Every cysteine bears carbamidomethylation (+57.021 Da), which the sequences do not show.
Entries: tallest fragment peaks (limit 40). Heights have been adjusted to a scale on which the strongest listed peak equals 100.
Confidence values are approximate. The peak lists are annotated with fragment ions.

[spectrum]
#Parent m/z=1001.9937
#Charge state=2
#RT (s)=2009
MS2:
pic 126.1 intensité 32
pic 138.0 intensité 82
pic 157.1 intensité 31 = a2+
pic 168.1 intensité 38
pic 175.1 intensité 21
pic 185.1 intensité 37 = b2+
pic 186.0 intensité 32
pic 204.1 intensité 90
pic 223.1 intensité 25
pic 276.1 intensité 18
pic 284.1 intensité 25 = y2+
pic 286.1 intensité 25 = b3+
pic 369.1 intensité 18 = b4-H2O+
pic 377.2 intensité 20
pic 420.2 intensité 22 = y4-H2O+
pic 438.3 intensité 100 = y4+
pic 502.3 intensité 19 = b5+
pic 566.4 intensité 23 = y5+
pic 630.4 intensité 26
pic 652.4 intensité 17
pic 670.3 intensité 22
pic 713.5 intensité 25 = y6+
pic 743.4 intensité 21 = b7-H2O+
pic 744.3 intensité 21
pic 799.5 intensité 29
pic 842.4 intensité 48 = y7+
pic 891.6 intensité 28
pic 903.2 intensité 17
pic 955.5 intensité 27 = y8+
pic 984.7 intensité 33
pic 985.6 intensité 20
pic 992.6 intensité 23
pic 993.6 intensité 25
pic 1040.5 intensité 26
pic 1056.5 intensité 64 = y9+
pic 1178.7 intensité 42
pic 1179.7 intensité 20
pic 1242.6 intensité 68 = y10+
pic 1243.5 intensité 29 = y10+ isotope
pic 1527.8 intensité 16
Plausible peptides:
1. ALTTN(deam)CVWTIEM(ox)KPGHK	98%
Modified residues: deamidation on N5 and oxidation on M12
Formula: C87H139N23O27S2
Calculated monoisotopic mass: 2001.9652 Da
Matched intensity: 45%
Neutral mass: 2001.973 Da
Stretches of unproven order: A1-L2, T4-N5, C6-V7, P14-G15, H16-K17

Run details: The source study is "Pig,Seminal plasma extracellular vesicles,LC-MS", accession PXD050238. Organism of origin: Sus scrofa domesticus. The sample: strain: Yorkshire; material: seminal plasma extracellular vesicles; extract: ultracentrifugation-isolated vesicles, urea lysis, FASP trypsin digest. The enzyme used for digestion was trypsin. Acquired on Orbitrap Fusion with HCD. Expect fragment mass errors of up to 0.5 m/z.